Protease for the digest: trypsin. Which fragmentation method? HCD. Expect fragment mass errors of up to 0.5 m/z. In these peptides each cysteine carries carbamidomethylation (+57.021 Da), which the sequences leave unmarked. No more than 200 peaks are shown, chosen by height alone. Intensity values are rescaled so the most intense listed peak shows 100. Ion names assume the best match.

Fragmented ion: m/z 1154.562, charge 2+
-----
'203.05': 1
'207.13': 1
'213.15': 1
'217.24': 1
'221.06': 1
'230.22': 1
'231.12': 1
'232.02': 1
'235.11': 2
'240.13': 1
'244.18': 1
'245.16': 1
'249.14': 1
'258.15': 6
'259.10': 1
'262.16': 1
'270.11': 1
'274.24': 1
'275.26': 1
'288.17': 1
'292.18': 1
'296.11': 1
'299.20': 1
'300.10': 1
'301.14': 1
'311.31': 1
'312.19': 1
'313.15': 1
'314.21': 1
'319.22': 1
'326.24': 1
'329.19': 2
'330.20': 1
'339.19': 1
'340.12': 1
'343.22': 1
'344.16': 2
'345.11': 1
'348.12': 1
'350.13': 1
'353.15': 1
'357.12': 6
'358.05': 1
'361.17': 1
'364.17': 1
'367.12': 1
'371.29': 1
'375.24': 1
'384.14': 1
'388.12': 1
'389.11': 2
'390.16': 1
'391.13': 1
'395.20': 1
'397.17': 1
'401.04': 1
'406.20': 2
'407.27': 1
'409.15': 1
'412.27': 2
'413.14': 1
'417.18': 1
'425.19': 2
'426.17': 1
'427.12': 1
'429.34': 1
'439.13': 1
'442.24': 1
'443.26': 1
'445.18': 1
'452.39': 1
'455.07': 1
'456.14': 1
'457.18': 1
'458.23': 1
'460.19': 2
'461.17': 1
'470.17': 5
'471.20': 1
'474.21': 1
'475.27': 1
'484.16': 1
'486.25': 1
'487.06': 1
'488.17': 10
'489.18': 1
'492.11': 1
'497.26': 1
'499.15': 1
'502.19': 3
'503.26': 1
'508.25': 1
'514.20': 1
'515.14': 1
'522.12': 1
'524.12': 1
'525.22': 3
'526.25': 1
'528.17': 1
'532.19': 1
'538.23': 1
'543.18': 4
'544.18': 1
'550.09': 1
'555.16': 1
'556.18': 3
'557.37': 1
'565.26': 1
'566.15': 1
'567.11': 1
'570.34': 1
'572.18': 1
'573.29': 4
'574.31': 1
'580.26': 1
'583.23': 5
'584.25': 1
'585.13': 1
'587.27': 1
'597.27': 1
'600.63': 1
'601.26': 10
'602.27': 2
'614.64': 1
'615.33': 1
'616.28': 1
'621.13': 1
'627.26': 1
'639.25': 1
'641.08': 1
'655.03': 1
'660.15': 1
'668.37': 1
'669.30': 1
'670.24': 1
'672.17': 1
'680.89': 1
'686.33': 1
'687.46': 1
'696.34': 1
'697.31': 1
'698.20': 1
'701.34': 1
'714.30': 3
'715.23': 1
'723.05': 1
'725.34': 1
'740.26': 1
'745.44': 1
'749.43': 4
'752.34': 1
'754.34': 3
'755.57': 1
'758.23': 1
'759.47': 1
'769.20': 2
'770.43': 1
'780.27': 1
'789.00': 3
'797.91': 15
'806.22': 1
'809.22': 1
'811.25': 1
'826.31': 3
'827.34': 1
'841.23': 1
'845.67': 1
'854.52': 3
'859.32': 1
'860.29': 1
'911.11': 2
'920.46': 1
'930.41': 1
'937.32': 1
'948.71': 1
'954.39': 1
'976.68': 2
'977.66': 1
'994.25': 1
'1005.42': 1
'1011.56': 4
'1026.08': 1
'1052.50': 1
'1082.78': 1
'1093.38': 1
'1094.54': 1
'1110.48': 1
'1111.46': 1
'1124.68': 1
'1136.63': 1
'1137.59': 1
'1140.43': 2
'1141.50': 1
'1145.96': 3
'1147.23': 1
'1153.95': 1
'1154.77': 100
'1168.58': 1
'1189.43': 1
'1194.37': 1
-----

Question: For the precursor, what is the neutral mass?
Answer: The expression (m/z − 1.00728) × 2 evaluates to 2307.109 Da.

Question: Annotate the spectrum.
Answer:
y2 +GR: 232.02
y4 +SS: 406.20
y5 +H: 543.18
y7 +PE: 769.20
y8 +G: 826.31
y9 +Q: 954.39
y11 +EG: 1140.43
y14^2 +HGY: 749.43
y15^2 +P: 797.91
y16^2 +L: 854.52
y17^2 +L: 911.11
y18^2 +M: 976.68
b3 +SGL: 258.15
b4 +V: 357.12
b5 +M: 488.17
b6 +L: 601.26
b7 +L: 714.30
b10 +PHG: 1005.42
b11 +Y: 1168.58
y4-NH3: 389.11
y5-H2O: 525.22
y9-NH3: 937.32
b4-H2O: 339.19
b5-H2O: 470.17
b6-H2O: 583.23
b7-H2O: 696.34
b9-H2O: 930.41
a4: 329.19
a5: 460.19
a6: 573.29
a7: 686.33
b4 13C: 358.05
y4-NH3 13C: 390.16
y4 13C: 407.27
b5-H2O 13C: 471.20
b5 13C: 489.18
y5-H2O 13C: 526.25
y5 13C: 544.18
b6-H2O 13C: 584.25
b6 13C: 602.27
b7-H2O 13C: 697.31
b7 13C: 715.23
y8 13C: 827.34
y11 13C: 1141.50

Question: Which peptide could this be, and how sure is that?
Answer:
#1 SGLVMLLPHGYEGQGPEHSSGR (high, 99%)

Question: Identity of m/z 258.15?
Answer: For m/z 258.15, the assignment is b3: the first 3 residues (SGL), charge 1+.